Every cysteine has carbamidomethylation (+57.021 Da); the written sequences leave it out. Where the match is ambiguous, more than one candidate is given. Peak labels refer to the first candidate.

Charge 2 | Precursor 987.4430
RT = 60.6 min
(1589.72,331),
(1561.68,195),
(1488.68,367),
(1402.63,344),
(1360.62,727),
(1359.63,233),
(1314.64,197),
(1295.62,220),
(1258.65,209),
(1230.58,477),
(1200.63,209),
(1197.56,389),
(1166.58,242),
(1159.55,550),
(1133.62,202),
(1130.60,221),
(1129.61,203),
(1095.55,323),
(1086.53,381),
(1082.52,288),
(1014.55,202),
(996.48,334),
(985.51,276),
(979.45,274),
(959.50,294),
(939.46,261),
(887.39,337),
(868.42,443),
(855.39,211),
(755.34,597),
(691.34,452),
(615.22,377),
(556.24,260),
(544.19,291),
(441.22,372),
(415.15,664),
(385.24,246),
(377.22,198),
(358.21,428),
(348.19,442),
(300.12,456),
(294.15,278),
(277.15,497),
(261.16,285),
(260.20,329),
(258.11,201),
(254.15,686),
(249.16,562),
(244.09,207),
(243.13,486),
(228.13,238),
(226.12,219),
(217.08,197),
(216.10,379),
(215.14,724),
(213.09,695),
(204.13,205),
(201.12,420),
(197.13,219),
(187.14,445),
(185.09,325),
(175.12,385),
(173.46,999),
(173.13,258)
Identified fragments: 415.15 [internal PDSD], 755.34 [y6], 1159.55 [y9], 1230.58 [y10], 300.12 [internal SPD], 691.34 [y6-CH4SO], 868.42 [y7], 201.12 [b2], 615.22 [internal PDSDEA], 441.22 [y3], 887.39 [y15(2+)], 996.48 [y8], 1095.55 [y9-CH4SO], 544.19 [internal PDSDE], 294.15 [y2], 979.45 [y8-NH3], 556.24 [y4], 173.13 [a2], 1166.58 [y10-CH4SO], 1359.63 [y11], 1295.62 [y11-CH4SO], 855.39 [y15-CH4SO(2+)], 377.22 [y3-CH4SO], 1561.68 [y13]
Sequences that fit:
1) ISPDSDEAYQLAQDFM(+15.99)K 99%
Monoisotopic mass: 1972.8724 Da
Cleavages seen: 11 of 16
Stretches of unproven order: I1-S2, P3-D4, S5-D6, A12-Q13, M16-K17

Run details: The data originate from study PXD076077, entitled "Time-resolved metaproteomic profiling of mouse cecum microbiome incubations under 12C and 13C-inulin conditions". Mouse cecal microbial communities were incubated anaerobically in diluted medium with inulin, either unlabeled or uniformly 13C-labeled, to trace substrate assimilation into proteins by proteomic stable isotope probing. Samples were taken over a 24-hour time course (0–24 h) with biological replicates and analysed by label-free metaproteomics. Digest: trypsin. Note that the data were acquired on Orbitrap Fusion with HCD fragmentation.